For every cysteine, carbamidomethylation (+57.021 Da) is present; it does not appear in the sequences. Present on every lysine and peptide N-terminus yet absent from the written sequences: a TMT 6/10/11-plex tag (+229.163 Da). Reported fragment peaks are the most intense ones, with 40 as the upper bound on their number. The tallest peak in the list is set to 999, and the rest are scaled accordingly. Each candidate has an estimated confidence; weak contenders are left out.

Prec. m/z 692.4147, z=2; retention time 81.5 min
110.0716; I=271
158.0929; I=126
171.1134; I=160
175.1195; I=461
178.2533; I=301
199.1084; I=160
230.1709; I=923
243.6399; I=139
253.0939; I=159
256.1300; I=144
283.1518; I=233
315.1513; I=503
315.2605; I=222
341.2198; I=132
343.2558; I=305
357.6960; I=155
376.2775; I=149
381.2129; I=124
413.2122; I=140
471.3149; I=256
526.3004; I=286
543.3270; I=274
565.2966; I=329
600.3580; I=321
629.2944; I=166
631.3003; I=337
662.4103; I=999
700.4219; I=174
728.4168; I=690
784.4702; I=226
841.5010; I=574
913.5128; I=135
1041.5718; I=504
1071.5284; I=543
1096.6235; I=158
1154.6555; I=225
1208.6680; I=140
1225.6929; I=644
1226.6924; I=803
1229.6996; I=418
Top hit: LQEQLPTGIR
ID confidence: very high
Not ruled out: none
PTMs: only the fixed ones; Molecular formula: C58[13C]4H107N16[15N]O18; Theoretical neutral mass: 1382.8085 Da; Intensity explained: 44%; Backbone bonds with an ion: 7 of 9; Protein match: Radical sam protein, putative (Dhaf_4340, B8FUS5); Residues: 85-94; Taxon: Desulfitobacterium hafniense; Measured neutral mass: 1382.815 Da; Stretches of unproven order: P6-G8
Assignments: 158.0929 is y1-NH3 | 175.1195 is y1 | 230.1709 is whole tag | 256.1300 is int PTG | 315.2605 is a1 | 343.2558 is b1 | 471.3149 is b2 | 526.3004 is y5-NH3 | 543.3270 is y5 | 600.3580 is b3 | 700.4219 is a4 | 728.4168 is b4 | 784.4702 is y7 | 841.5010 is b5 | 913.5128 is y8 | 1041.5718 is y9 | 1096.6235 is b8

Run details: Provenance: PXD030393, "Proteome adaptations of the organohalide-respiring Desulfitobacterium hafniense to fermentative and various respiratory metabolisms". Sample from Desulfitobacterium hafniense DCB-2. Experimental condition: strain: DCB-2; material: cells; extract: OFF-Gel peptide fraction; fraction: 04. The protease used was trypsin. Tandem mass spectra were obtained on Orbitrap Fusion Lumos by means of HCD fragmentation.